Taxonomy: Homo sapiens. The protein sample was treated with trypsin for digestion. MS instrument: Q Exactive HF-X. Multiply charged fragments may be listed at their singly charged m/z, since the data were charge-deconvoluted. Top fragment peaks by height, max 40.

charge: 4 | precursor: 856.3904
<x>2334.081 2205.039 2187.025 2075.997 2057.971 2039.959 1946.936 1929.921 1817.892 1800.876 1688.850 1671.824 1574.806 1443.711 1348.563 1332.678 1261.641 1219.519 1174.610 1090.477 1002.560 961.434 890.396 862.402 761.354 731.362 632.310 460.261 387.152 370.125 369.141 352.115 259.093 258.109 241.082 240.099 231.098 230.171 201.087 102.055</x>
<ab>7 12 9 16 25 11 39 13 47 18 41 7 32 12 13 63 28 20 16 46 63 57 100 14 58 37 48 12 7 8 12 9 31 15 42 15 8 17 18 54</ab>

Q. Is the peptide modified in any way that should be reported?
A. Yes, this peptide carries a TMT 6/10/11-plex tag on the N-terminus and a TMT 6/10/11-plex tag on K22.

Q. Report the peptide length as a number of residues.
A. A total of 26 residues.

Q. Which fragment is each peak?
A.
| m/z | ion |
|---|---|
| 1002.560 | y6 |
| 1174.610 | y8 +GD |
| 1261.641 | y9 +S |
| 1332.678 | y10 +A |
| 731.362 | y11++ +E |
| 1574.806 | y12 +L |
| 1688.850 | y13 +N |
| 1817.892 | y14 +E |
| 1946.936 | y15 +E |
| 460.261 | b2 +[+229.1629]-TE |
| 632.310 | b4 +GD |
| 761.354 | b5 +E |
| 890.396 | b6 +E |
| 961.434 | b7 +A |
| 1090.477 | b8 +E |
| 1219.519 | b9 +E |
| 1348.563 | b10 +E |
| 1443.711 | y11-H2O |
| 1671.824 | y13-NH3 |
| 1800.876 | y14-NH3 |
| 1929.921 | y15-NH3 |
| 2057.971 | y16-NH3 |
| 2187.025 | y17-NH3 |
| 862.402 | a6 |
| 201.087 | int(EA) |
| 231.098 | int(EE-CO) |
| 240.099 | int(EQ-H2O) |
| 241.082 | int(EE-H2O) |
| 258.109 | int(EQ) |
| 259.093 | int(EE) |
| 369.141 | int(EEQ-H2O) |
| 387.152 | int(EEQ) |
| 102.055 | immonium E |
| 230.171 | tag ion |

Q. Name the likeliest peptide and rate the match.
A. [+229.1629]-TEGDEEAEEEQEENLEASGDYK[+229.1629]YSGR
Confidence in the match: 0.99

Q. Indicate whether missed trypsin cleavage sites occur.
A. No cut occurred after K22, so the count is 1.